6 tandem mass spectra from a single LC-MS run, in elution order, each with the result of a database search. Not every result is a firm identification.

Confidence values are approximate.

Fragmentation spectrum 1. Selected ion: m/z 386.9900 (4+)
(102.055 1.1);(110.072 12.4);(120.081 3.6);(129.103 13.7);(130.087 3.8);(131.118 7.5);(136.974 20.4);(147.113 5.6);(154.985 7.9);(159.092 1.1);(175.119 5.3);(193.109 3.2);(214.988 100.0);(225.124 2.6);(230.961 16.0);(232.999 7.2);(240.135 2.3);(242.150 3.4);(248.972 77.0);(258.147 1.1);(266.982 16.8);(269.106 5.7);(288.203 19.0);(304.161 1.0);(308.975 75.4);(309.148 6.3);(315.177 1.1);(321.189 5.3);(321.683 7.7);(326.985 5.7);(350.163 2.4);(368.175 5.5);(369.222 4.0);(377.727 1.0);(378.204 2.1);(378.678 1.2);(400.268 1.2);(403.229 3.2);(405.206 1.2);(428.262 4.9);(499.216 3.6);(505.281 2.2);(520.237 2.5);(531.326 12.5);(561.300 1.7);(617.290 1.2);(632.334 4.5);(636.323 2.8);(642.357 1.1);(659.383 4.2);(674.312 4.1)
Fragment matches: y(1) +R 175.119 | y(4) +DIK 531.326 | b(3) +TGR 315.177 | b(4) +L 428.262 | a(4) 400.268 | immonium F 120.081
Top candidate: TGRLFGGLVLDIKR (long shot)
Measured neutral mass: 1543.931 Da

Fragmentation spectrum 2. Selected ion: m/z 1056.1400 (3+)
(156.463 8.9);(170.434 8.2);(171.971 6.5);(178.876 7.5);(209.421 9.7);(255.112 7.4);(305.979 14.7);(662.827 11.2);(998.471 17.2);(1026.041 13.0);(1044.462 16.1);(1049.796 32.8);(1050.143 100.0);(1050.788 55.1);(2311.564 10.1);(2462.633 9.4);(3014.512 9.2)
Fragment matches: none
Top candidate: no peptide assigned
Measured neutral mass: 3165.398 Da

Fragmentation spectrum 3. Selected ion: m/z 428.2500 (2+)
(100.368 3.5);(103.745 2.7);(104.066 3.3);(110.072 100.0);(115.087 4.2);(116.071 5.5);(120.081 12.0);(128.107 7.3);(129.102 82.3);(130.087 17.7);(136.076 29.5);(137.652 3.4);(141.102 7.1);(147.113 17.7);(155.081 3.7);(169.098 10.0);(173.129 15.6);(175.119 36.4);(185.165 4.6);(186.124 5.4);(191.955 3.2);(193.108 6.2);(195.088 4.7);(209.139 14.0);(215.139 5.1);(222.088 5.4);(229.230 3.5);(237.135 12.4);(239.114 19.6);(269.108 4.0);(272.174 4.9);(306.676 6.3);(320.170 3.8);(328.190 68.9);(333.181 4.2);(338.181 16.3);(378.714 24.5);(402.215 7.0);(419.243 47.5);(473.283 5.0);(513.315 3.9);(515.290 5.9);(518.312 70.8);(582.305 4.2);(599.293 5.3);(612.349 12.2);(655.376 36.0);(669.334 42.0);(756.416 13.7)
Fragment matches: y(1) +R 175.119 | y(3) +MI 419.243 | y(4) +V 518.312 | y(5) +H 655.376 | y(5) 2+ 328.190 | y(6) +T 756.416 | y(6) 2+ 378.714 | b(3) +VTH 338.181 | y(3)-NH3 402.215 | b(3)-H2O 320.170 | a(2) 173.129 | HV-CO internal 209.139 | HV internal 237.135 | TH internal 239.114 | immonium H 110.072
Top candidate: VTHVMIR (likely)
Measured neutral mass: 854.485 Da

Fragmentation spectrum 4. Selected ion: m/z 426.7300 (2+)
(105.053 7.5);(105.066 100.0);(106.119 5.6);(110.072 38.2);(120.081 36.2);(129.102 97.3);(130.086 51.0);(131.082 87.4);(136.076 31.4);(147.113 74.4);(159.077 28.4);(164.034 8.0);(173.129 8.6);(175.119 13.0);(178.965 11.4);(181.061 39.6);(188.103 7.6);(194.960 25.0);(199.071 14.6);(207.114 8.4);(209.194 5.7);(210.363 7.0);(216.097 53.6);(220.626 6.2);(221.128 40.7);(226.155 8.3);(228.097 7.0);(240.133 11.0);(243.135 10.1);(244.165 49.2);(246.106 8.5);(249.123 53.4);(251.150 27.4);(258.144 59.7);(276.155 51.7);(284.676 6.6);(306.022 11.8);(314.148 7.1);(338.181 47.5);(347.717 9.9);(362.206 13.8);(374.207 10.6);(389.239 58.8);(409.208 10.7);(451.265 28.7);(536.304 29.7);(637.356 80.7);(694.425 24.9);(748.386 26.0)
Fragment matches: y(1) +K 147.113 | y(2) +E 276.155 | y(3) +L 389.239 | y(4) +F 536.304 | y(5) +T 637.356 | b(2) +SQ 216.097 | y(1)-H2O 129.102 | y(1)-NH3 130.086 | y(2)-H2O 258.144 | y(6)-NH3 748.386 | y(6)-H2O 2+ 374.207 | b(2)-NH3 199.071 | a(2) 188.103 | TFL internal 362.206 | immonium F 120.081
Top candidate: SQTFLEK (very likely)
Modifications: none
Explained intensity: 46%
Bond coverage: 5 of 6
Taxon: Homo sapiens
Measured neutral mass: 851.445 Da

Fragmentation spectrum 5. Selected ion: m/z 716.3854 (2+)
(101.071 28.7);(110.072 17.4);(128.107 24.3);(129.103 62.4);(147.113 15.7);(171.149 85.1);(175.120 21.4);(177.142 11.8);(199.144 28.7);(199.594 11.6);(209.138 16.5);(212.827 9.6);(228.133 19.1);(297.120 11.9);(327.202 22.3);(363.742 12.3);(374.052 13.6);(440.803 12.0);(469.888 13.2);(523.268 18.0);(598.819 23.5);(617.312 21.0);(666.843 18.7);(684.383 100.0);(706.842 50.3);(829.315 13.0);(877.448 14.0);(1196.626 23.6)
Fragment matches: none
Top candidate: none found
Measured neutral mass: 1430.756 Da

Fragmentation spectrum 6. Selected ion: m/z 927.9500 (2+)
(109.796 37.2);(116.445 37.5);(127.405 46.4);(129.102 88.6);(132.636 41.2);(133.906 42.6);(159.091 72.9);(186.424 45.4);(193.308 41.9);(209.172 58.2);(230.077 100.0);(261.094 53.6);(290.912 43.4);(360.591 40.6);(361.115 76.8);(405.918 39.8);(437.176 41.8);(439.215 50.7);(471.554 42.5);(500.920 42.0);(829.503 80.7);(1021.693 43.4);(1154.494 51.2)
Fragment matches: y(3) +YEK 439.215 | b(2) +DN 230.077 | b(3) +M 361.115 | y(1)-H2O 129.102
Top candidate: DNMVKLNDGSQITYEK (long shot)
Measured neutral mass: 1853.885 Da

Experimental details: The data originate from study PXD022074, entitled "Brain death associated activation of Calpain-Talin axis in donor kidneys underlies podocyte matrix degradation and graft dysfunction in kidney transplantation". The origin of the sample is Homo sapiens. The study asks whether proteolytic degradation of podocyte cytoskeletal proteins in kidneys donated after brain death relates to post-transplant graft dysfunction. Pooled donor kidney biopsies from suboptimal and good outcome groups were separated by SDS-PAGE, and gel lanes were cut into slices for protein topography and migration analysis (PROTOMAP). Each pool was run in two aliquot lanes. Protease for the digest: trypsin. Instrument for these spectra: Q Exactive HF.